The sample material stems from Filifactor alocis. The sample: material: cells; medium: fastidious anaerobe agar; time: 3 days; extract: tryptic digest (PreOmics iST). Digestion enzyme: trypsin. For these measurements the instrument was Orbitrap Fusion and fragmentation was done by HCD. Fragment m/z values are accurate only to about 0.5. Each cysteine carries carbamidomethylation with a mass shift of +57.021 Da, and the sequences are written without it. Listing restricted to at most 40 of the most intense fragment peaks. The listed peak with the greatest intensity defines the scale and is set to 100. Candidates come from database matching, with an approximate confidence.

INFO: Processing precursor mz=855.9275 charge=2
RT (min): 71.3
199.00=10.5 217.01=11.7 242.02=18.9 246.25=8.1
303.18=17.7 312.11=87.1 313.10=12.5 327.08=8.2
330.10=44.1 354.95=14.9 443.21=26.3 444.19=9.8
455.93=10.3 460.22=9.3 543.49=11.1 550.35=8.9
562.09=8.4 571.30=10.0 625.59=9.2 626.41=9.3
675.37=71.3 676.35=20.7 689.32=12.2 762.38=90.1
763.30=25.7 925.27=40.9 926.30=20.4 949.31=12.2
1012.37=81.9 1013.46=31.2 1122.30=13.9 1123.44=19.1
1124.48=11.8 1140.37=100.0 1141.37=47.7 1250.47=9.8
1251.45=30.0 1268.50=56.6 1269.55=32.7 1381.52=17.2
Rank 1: DTILQQSYSPQFGAR
Conf.: 99%
Share of listed intensity explained: 84% | Bond coverage: 10 of 14 | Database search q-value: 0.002 | Protein: Chaperone protein ClpB (clpB, D6GPV1) | Organism: Filifactor alocis | Measured neutral mass: 1709.840 Da
Peak identities:
199.00=10.5[b2-H2O] 217.01=11.7[b2] 242.02=18.9[?] 246.25=8.1[y2]
303.18=17.7[y3] 312.11=87.1[b3-H2O] 313.10=12.5[?] 327.08=8.2[?]
330.10=44.1[b3] 354.95=14.9[?] 443.21=26.3[b4] 444.19=9.8[b4 M+1]
455.93=10.3[?] 460.22=9.3[?] 543.49=11.1[?] 550.35=8.9[?]
562.09=8.4[?] 571.30=10.0[b5] 625.59=9.2[?] 626.41=9.3[?]
675.37=71.3[y6] 676.35=20.7[y6 M+1] 689.32=12.2[?] 762.38=90.1[y7]
763.30=25.7[y7 M+1] 925.27=40.9[y8] 926.30=20.4[y8 M+1] 949.31=12.2[b8]
1012.37=81.9[y9] 1013.46=31.2[y9 M+1] 1122.30=13.9[?] 1123.44=19.1[y10-NH3]
1124.48=11.8[y10-NH3 M+1] 1140.37=100.0[y10] 1141.37=47.7[y10 M+1] 1250.47=9.8[y11-H2O]
1251.45=30.0[?] 1268.50=56.6[y11] 1269.55=32.7[y11 M+1] 1381.52=17.2[y12]